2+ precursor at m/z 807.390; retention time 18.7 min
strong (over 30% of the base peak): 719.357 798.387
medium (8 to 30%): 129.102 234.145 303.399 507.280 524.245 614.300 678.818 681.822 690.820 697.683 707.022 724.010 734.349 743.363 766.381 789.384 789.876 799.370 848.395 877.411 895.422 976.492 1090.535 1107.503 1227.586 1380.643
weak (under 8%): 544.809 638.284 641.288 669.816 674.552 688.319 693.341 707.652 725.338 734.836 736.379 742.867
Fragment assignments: {"y2": 234.145, "y5": 507.280, "y7": 719.357, "y8": 848.395, "y9": 976.492, "y10": 1090.535, "y11": 1227.586, "y11^2+": 614.300, "y12^2+": 678.818, "y13^2+": 742.867, "b4": 524.245, "b5": 638.284, "b6": 766.381, "b7": 895.422, "b9": 1107.503, "b11^2+": 641.288, "b12": 1380.643, "b12^2+": 690.820, "y1-H2O": 129.102, "y12-H2O^2+": 669.816, "b7-H2O": 877.411, "b12-H2O^2+": 681.822, "b13-H2O^2+": 725.338, "prec-H2O^2+": 798.387}
Top hit: EKEHNKEPDSSVSK
Confidence: 0.99
Modifications: none
Elemental formula: C66H108N20O27
Calculated monoisotopic mass: 1612.7693 Da
Cleavages seen: 10 of 13
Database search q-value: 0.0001
Source protein: Splicing regulatory glutamine/lysine-rich protein 1 (SREK1, Q8WXA9)
Species: Homo sapiens
Stretches of unproven order: P8-D9, S13-K14

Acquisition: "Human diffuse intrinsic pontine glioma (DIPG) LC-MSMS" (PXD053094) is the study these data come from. The sample analysed here came from Homo sapiens. Experimental condition: material: anti-Flag immunoprecipitate from whole-cell lysate; extract: Flag affinity pull-down, SDS-PAGE gel bands. The protease here was trypsin. Fragment spectra were generated by HCD and measured on Q Exactive HF.